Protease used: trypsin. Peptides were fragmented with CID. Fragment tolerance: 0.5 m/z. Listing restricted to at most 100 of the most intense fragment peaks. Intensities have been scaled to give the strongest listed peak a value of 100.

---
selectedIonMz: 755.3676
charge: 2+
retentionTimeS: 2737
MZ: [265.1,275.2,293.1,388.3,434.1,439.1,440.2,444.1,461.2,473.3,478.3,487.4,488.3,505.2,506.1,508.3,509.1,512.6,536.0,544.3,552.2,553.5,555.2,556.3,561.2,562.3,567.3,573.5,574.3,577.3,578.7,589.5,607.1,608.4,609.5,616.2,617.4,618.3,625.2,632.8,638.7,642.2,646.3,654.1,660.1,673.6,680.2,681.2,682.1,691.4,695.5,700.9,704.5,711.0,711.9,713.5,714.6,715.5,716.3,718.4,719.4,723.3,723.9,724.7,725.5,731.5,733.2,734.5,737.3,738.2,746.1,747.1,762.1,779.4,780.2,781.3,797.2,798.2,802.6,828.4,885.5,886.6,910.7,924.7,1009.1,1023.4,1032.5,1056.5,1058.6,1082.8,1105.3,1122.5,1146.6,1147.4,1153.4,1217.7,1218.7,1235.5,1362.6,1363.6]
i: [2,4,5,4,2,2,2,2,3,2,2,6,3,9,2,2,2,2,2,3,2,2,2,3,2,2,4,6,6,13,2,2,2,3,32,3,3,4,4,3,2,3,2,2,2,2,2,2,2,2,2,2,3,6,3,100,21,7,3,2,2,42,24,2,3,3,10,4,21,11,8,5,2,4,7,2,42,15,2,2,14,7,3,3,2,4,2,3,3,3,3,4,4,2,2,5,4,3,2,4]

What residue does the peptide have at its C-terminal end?
Residue: lysine (K).

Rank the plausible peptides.
YEANM[Oxidation]GDPEVLKK
Conf.: firm
Runners-up: nothing close

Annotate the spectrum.
388.3 y3, 487.4 y4, 713.5 y6, 885.5 y8, 1032.5 y9, 1146.6 y10, 1217.7 y11, 609.5 y11++, 293.1 b2, 478.3 b4, 625.2 b5, 797.2 b7, 1023.4 b9, 1122.5 b10, 1235.5 b11, 1363.6 b12, 695.5 y6-H2O, 461.2 b4-NH3, 608.4 b5-NH3, 780.2 b7-NH3, 265.1 a2, 746.1 parent-H2O++, 714.6 y6 M+1, 781.3 b7-NH3 M+1, 798.2 b7 M+1, 886.6 y8 M+1, 1147.4 y10 M+1

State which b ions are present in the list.
b2, b4, b5, b7, b9, b10, b11 and b12.

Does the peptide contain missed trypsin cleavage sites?
Missed cleavage count: 1; located after K12.